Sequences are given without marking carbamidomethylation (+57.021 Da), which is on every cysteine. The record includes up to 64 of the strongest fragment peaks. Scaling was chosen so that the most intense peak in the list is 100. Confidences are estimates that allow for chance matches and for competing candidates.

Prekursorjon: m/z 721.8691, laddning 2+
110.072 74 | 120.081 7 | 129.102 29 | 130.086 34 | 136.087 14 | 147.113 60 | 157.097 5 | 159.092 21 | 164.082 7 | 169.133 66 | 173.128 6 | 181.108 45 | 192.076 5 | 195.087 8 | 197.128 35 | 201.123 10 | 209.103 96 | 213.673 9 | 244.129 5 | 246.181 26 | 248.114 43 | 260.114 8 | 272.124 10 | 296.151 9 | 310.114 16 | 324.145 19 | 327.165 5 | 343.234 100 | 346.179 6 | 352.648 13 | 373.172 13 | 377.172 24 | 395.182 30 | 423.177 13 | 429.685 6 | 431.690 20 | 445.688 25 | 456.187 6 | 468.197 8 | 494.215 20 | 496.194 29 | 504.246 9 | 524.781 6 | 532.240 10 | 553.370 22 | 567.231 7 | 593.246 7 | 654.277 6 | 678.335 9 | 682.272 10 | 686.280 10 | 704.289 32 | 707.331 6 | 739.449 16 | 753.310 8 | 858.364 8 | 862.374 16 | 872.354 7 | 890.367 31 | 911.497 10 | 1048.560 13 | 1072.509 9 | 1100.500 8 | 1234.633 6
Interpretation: HAWHGDWPLPVK
Assignment confidence: very strong
Mods: none
Elemental formula: C70H95N19O15
Monoisotopic mass: 1441.7255 Da
Mass error: -1.3 ppm
Bonds covered: 9 of 11
Neutral mass: 1441.724 Da
Marked peaks:
| m/z | ion |
|---|---|
| 343.234 | y3 |
| 209.103 | b2 |
| 110.072 | immonium H |
| 169.133 | int PV-CO |
| 147.113 | y1 |
| 181.108 | a2 |
| 197.128 | int PV |
| 130.086 | y1-NH3 |
| 704.289 | b6 |
| 890.367 | b7 |
| 395.182 | b3 |
| 129.102 | y1-H2O |
| 496.194 | int WHGD |
| 246.181 | y2 |
| 445.688 | b7 2+ |
| 377.172 | b3-H2O |
| 553.370 | y5 |
| 159.092 | immonium W |
| 494.215 | b8 2+ |
| 324.145 | int WH |
| 310.114 | int HGD |
| 862.374 | a7 |
| 739.449 | y6 |
| 1048.560 | y9 |
| 352.648 | b6 2+ |
| 532.240 | b4 |
| 686.280 | b6-H2O |
| 911.497 | y8 |
| 296.151 | int WH-CO |
| 504.246 | a4 |
| 1072.509 | a9 |
| 1100.500 | b9 |
| 195.087 | int HG |
| 872.354 | b7-H2O |
| 456.187 | int GDWP |
| 524.781 | y9 2+ |
| 1234.633 | y10 |

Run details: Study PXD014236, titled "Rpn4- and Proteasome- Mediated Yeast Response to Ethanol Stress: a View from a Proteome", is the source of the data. The sample was taken from Saccharomyces cerevisiae. Sample conditions: medium: YPD. Proteolysis: trypsin. Analysis was carried out on Q Exactive HF.